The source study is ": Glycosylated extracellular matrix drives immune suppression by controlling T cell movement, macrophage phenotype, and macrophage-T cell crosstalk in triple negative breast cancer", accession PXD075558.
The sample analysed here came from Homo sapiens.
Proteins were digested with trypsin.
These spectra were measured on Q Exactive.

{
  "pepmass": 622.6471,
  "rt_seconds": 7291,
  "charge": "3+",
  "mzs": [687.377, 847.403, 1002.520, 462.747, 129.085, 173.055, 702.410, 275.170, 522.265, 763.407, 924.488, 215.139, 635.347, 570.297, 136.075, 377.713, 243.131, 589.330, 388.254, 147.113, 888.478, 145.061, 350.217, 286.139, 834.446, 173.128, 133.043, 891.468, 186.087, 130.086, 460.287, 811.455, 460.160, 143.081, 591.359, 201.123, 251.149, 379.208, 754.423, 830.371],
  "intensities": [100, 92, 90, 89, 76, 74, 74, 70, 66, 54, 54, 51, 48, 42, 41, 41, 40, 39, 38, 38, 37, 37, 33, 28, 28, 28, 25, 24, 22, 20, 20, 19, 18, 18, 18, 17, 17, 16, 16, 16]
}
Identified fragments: 147.113 y1 +K | 275.170 y3 +GA | 388.254 y4 +I | 687.377 y7 +GNQ | 847.403 y8 +C(cam) | 173.055 b1 +(carb)-E | 286.139 b2 +I | 522.265 b4 +VH | 635.347 b5 +I | 763.407 b6 +Q | 834.446 b7 +A | 891.468 b8 +G | 130.086 y1-NH3 | 201.123 y2-NH3 | 145.061 a1 | 186.087 internal GQ | 251.149 internal HI | 350.217 internal IVH | 379.208 internal HIQ | 460.160 internal QC(cam)GN | 133.043 immonium C(cam)
Candidate: (carb)-EIVHIQAGQC(cam)GNQIGAK
How sure: low, 45%
Lower-ranked matches: (carb)-EIVHLQAGQC(cam)GNQIGAK (low, 45%)